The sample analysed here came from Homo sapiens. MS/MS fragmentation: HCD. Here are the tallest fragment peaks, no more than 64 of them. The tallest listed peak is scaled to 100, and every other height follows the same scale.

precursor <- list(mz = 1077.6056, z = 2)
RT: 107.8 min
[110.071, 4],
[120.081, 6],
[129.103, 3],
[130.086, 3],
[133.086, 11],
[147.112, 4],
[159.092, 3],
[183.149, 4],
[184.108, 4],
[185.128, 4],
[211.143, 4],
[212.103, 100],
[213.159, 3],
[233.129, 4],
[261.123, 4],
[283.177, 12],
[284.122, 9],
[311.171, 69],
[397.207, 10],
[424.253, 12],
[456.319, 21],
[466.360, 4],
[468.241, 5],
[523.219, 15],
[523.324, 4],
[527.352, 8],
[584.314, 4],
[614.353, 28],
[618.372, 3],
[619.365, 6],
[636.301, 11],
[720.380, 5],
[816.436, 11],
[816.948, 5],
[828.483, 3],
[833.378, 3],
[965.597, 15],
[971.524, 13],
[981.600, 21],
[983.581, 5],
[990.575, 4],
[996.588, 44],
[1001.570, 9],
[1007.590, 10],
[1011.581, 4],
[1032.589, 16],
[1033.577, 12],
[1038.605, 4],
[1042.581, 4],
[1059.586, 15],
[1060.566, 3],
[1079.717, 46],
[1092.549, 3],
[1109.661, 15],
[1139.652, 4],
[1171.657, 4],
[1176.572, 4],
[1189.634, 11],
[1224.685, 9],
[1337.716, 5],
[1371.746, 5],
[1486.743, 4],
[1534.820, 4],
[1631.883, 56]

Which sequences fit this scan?
#1 LVPNVPYFDLPAGLMAPLVK, probability 0.99

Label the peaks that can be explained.
120.081 [imm F], 129.103 [y1-H2O+], 130.086 [y1-NH3+], 147.112 [y1+], 213.159 [b2+], 311.171 [int(VPN)], 397.207 [int(DLPA)], 424.253 [b4+], 456.319 [y4+], 523.219 [int(PYFD)], 523.324 [b5+], 527.352 [y5+], 636.301 [int(PYFDL)], 816.436 [y15++], 971.524 [y18++], 996.588 [y10+], 1109.661 [y11+], 1224.685 [y12+], 1371.746 [y13+], 1534.820 [y14+], 1631.883 [y15+]

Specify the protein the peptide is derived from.
Calcium homeostasis endoplasmic reticulum protein (CHERP, Q8IWX8), residues 641 to 660.

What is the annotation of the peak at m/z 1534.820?
m/z 1534.820 corresponds to y14+, i.e. the last 14 residues (YFDLPAGLMAPLVK), charge 1+.